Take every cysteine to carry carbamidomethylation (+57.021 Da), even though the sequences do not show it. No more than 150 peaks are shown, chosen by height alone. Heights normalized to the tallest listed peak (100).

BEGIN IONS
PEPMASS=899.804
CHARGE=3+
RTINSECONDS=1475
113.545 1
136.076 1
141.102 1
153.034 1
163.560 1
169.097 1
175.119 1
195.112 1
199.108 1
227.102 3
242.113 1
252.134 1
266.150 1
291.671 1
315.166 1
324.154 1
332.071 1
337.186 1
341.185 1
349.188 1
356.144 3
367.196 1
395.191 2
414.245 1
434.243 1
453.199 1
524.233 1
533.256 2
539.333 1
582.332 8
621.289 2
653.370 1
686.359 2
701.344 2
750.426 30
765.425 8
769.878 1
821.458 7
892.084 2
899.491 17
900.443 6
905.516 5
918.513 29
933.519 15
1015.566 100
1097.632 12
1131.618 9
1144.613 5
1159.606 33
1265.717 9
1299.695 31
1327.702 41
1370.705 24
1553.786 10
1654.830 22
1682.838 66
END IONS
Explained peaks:
y(1) +R: 175.119
y(4) +PAA: 414.245
y(6) +PA: 582.332
y(6)++: 291.671
y(7) +A: 653.370
y(8) +P: 750.426
y(9) +A: 821.458
y(10) +P: 918.513
y(11) +P: 1015.566
y(12) +E: 1144.613
y(14) +PE: 1370.705
b(5): 539.333
b(7) +PE: 765.425
b(9) +PA: 933.519
b(11) +PE: 1159.606
b(13) +PA: 1327.702
b(15) +PE: 1553.786
b(16) +E: 1682.838
y(8)-NH3++: 367.196
a(9): 905.516
a(11): 1131.618
internal PA-CO: 141.102
internal PA: 169.097
internal PP: 195.112
internal PE-CO: 199.108
internal PE: 227.102
internal PAP: 266.150
internal PEP: 324.154
internal PAPA: 337.186
internal PEE: 356.144
internal PAPE: 395.191
internal PEEP: 453.199
internal PAPEE: 524.233
internal PEPAPE: 621.289
Suggested sequence: TRLPAPEPAPEPAPEEPPAPAPAPAAR
Confidence in the match: strong, 90%
Chemical formula: C121H189N33O37 | Calculated monoisotopic mass: 2696.3922 Da | Matched intensity: 79% | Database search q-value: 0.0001 | Source protein: Chloroplast RNase J variant 1 (RNJ1, B2YFW5) | Precursor neutral mass: 2696.390 Da

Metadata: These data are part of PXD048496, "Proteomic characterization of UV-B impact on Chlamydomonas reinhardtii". Species: Chlamydomonas reinhardtii. Digestion of the proteins employed trypsin. Which instrument? Q Exactive HF.